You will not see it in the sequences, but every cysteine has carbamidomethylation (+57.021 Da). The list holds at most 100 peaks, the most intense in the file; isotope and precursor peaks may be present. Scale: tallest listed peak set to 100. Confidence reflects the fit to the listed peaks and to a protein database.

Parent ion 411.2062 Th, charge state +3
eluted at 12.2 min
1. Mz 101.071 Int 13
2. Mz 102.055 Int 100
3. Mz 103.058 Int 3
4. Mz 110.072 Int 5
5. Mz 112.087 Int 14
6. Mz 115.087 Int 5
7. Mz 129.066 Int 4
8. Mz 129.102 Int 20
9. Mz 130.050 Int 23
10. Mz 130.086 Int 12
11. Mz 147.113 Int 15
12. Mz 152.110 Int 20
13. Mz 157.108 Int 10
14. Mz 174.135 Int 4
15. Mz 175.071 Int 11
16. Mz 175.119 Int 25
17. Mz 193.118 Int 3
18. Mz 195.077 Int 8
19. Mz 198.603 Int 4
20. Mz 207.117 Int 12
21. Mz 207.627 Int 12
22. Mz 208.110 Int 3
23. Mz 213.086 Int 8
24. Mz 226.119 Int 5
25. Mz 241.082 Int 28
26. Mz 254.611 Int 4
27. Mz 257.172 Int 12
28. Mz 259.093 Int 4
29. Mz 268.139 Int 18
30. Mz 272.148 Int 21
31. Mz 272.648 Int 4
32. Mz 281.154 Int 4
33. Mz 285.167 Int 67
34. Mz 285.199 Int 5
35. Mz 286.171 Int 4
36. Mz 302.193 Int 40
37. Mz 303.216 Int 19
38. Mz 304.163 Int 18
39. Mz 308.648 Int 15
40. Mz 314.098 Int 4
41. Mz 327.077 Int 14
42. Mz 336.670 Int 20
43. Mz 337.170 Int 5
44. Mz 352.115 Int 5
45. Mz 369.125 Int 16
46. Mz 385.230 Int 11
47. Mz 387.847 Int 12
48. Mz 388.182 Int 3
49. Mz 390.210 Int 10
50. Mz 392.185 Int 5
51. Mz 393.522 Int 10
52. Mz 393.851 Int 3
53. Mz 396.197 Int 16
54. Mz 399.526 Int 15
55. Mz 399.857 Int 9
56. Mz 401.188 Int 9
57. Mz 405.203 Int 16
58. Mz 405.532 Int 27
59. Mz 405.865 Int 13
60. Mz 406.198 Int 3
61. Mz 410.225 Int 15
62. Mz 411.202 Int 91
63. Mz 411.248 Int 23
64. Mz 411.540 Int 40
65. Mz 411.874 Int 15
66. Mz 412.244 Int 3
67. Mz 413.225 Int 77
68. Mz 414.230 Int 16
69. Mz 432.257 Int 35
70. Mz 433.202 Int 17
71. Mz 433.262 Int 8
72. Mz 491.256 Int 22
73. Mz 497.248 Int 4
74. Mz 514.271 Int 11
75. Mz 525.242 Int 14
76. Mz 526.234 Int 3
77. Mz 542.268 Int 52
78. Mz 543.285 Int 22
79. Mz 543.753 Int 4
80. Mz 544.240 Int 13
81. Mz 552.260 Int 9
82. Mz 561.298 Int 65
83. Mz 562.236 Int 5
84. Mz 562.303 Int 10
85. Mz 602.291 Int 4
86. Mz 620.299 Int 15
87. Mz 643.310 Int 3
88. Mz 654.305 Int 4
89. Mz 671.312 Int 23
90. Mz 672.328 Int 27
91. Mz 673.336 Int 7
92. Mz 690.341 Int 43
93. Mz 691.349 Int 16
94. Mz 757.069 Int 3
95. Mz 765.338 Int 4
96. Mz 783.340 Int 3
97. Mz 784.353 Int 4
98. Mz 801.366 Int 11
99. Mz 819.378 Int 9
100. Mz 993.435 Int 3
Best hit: RQQEEEERK
How sure: fairly confident, 90%
Mods: none; Precursor error: +1.2 ppm; Backbone bonds with an ion: 7 of 8; Precursor neutral mass: 1230.597 Da
Identified fragments: 147.113 = y1, 303.216 = y2, 152.110 = y2^2+, 432.257 = y3, 561.298 = y4, 281.154 = y4^2+, 690.341 = y5, 819.378 = y6, 285.167 = b2, 413.225 = b3, 207.117 = b3^2+, 542.268 = b4, 671.312 = b5, 129.102 = y1-H2O, 130.086 = y1-NH3, 207.627 = y3-H2O^2+, 543.285 = y4-H2O, 272.148 = y4-H2O^2+, 672.328 = y5-H2O, 336.670 = y5-H2O^2+, 801.366 = y6-H2O, 401.188 = y6-H2O^2+, 268.139 = b2-NH3, 396.197 = b3-NH3, 198.603 = b3-NH3^2+, 525.242 = b4-NH3, 257.172 = a2, 385.230 = a3, 514.271 = a4, 405.203 = precursor-H2O^3+, 405.532 = precursor-NH3^3+, 241.082 = internal-EE-H2O, 259.093 = internal-EE, 101.071 = immonium Q, 102.055 = immonium E, 112.087 = immonium R-NH3, 103.058 = immonium E M+1, 272.648 = y4-H2O^2+ M+1, 286.171 = b2 M+1, 337.170 = y5-H2O^2+ M+1, 405.865 = precursor-NH3^3+ M+1, 406.198 = precursor-NH3^3+ M+2, 414.230 = b3 M+1, 433.262 = y3 M+1, 562.303 = y4 M+1, 673.336 = y5-H2O M+1, 691.349 = y5 M+1

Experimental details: The sample was prepared from Homo sapiens. Conditions of this sample: material: cell line; strain: SNU119. Digested with trypsin. Ion dissociation was performed by HCD.